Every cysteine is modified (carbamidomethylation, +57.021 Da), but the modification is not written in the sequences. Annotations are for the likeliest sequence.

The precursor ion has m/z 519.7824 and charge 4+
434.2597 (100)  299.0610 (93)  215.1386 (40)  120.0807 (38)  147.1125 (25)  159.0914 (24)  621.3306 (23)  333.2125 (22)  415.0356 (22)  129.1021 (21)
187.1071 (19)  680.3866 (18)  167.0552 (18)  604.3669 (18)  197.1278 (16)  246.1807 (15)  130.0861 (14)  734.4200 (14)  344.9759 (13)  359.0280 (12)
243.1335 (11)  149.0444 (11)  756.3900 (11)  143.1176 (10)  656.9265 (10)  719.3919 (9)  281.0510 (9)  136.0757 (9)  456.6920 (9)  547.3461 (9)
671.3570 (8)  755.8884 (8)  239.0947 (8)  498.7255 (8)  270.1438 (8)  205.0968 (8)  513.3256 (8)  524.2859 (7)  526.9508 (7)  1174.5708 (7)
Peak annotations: 147.11 y1 +K; 246.18 y2 +V; 333.21 y3 +S; 434.26 y4 +T; 547.35 y5 +I; 604.37 y6 +G; 719.39 y7 +D; 243.13 b2 +EI; 129.10 y1-18; 130.09 y1-17; 524.29 b4-18; 680.39 b5-18; 756.39 b13-18(2+); 215.14 a2; 187.11 SV internal; 120.08 Imm-F; 159.09 Imm-W
First choice: EILWRPKEAFSDGITSVK
Conf.: probable
Could also be: none
Modified residues: none
Monoisotopic mass: 2075.1051 Da
Intensity explained: 54%
Cleavages seen: 8 of 17
Source protein: Asparagine synthetase [glutamine-hydrolyzing] (ASNS, P08243)
Location: 461-478
Species: Homo sapiens
Order not fixed by the main ion series: E1-I2, L3-S11

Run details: Sample: Homo sapiens. Proteins were cut into peptides with trypsin. The peptide ions were fragmented by HCD.